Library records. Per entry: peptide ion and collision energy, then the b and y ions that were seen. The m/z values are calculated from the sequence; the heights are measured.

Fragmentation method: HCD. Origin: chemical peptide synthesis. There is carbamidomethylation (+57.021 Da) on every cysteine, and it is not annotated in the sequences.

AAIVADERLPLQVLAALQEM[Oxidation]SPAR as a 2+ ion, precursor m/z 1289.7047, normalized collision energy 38
[175.12 89] y1
[256.17 92] b3
[343.21 100] y3
[355.23 43] b4
[426.27 20] b5
[430.24 62] y4
[541.30 13] b6
[577.28 17] y5
[639.36 26] b12++
[688.90 22] b13++
[826.44 72] b8
[939.53 34] b9
[1019.56 46] y18++
[1277.72 23] b12

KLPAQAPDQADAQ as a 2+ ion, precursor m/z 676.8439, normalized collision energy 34
[147.08 100] y1
[218.11 45] y2
[242.19 18] b2
[305.19 1] b6++
[333.14 5] y3
[339.24 2] b3
[353.72 1] b7++
[404.18 3] y4
[410.28 3] b4
[411.23 1] b8++
[475.26 4] b9++
[510.78 4] b10++
[532.24 1] y5
[538.33 9] b5
[568.29 2] b11++
[603.81 1] b12++
[609.37 21] b6
[647.26 1] y6
[706.42 1] b7
[744.32 11] y7
[815.35 4] y8
[821.45 8] b8
[943.41 1] y9
[949.51 5] b9
[1014.45 1] y10
[1020.55 4] b10
[1111.50 3] y11
[1135.57 10] b11
[1206.61 4] b12

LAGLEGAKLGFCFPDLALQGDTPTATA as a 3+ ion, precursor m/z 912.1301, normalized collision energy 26
[185.13 18] b2
[191.10 86] y2
[242.15 39] b3
[262.14 12] y3
[355.23 16] b4
[460.24 100] y5
[484.28 19] b5
[541.30 4] b6
[561.29 13] y6
[609.32 9] b12++
[612.34 25] b7
[682.86 11] b13++
[733.34 10] y8
[740.43 13] b8
[788.90 36] b15++
[845.44 23] b16++
[853.51 21] b9
[861.39 12] y9
[880.96 36] b17++
[910.54 12] b10
[937.50 8] b18++
[974.48 10] y10
[1001.53 15] b19++
[1030.04 8] b20++
[1045.52 6] y11
[1057.60 19] b11
[1087.55 13] b21++
[1138.07 19] b22++
[1217.63 23] b12
[1237.13 4] b24++
[1364.70 39] b13
[1370.68 9] y14
[1576.78 9] b15
[1689.87 6] b16
[1760.90 8] b17
[1873.99 7] b18

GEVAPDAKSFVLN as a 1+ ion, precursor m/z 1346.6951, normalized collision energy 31
[187.07 11] b2
[286.14 49] b3
[357.18 33] b4
[454.23 12] b5
[569.26 14] b6
[640.29 68] b7
[707.41 41] y6
[768.39 27] b8
[778.45 43] y7
[855.42 83] b9
[990.53 89] y9
[1002.49 73] b10
[1061.56 20] y10
[1101.56 100] b11
[1160.63 7] y11
[1214.64 66] b12

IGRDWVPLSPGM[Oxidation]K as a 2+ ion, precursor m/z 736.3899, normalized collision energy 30
[147.11 13] y1
[294.15 4] y2
[442.24 6] b4
[448.22 45] y4
[535.25 14] y5
[561.31 2] b10++
[628.32 3] b5
[727.39 100] b6
[745.39 42] y7
[844.46 3] y8
[937.53 27] b8
[1024.56 53] b9
[1178.63 4] b11
[1325.67 3] b12

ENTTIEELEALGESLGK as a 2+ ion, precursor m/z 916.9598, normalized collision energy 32
[147.11 16] y1
[204.13 26] y2
[244.09 23] b2
[317.22 14] y3
[345.14 17] b3
[404.25 41] y4
[446.19 8] b4
[533.29 16] y5
[590.31 80] y6
[703.40 52] y7
[774.44 38] y8
[903.48 52] y9
[1016.56 32] y10
[1145.60 48] y11
[1274.65 100] y12
[1387.73 24] y13
[1488.78 12] y14
[1589.83 11] y15

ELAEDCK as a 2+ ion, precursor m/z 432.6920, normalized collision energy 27
[147.11 15] y1
[243.13 9] b2
[307.14 45] y2
[311.63 21] y5++
[314.17 1] b3
[368.17 2] y6++
[422.17 51] y3
[551.21 48] y4
[622.25 100] y5
[735.33 5] y6

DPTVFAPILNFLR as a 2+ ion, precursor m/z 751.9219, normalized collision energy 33
[175.12 11] y1
[213.09 9] b2
[314.13 35] b3
[413.20 8] b4
[435.27 3] y3
[436.77 5] y7++
[560.27 10] b5
[631.31 8] b6
[662.40 3] y5
[872.54 84] y7
[943.57 44] y8
[1090.64 100] y9
[1189.71 16] y10
[1290.76 9] y11